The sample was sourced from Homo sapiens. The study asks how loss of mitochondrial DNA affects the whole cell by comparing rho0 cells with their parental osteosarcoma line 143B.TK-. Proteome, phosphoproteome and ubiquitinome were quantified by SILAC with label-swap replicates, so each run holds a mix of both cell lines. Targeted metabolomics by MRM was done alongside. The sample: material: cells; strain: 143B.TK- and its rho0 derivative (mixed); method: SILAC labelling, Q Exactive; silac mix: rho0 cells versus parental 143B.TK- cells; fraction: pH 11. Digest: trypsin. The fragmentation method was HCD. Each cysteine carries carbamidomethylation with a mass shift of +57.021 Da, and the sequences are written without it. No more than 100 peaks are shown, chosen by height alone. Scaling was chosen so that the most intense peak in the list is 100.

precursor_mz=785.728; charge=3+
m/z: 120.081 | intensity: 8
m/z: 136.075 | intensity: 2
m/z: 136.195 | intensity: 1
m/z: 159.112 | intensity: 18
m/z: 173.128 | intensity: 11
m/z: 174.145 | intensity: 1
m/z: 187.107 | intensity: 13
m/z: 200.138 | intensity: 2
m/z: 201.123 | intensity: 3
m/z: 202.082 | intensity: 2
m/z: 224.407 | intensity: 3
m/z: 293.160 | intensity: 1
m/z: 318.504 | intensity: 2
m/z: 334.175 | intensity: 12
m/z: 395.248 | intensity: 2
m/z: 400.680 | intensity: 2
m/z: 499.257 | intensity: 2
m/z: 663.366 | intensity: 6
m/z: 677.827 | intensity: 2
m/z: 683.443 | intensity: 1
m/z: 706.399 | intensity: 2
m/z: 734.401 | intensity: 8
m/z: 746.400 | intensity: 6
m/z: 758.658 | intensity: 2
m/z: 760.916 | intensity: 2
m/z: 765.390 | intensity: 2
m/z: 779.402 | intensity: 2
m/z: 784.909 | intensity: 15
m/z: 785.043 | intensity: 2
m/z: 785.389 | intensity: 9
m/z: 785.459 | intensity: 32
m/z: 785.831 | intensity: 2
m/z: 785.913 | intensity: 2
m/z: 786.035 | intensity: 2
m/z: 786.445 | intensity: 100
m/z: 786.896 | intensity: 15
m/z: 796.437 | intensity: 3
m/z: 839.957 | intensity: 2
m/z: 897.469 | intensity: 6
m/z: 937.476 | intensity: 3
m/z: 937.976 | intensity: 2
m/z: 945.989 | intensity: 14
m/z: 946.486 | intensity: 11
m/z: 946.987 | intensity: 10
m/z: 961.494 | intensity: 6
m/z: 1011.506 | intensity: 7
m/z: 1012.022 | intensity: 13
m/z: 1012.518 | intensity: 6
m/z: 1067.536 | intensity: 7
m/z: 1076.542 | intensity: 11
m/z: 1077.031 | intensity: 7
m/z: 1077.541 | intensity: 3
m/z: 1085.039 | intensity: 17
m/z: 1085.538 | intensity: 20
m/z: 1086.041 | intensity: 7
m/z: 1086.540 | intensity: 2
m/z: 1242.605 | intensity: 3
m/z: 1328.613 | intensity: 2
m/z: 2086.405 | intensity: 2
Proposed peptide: SVFMPRPQAVGSSNYASTSAGLK
Match probability: 90%
Bond coverage: 9 of 22 | Precursor neutral mass: 2354.162 Da
Peak labels: 159.112 = y3²⁺ | 663.366 = y7 | 734.401 = y8 | 897.469 = y9 | 1011.506 = y10 | 1242.605 = y13 | 945.989 = y19²⁺ | 1085.039 = y21²⁺ | 187.107 = b2 | 334.175 = b3 | 937.476 = y19-NH3²⁺ | 202.082 = int(SN) | 120.081 = immonium F | 136.075 = immonium Y | 937.976 = y19-NH3²⁺+i | 946.486 = y19²⁺+i | 946.987 = y19²⁺+2i | 1085.538 = y21²⁺+i | 1086.041 = y21²⁺+2i | 1086.540 = y21²⁺+3i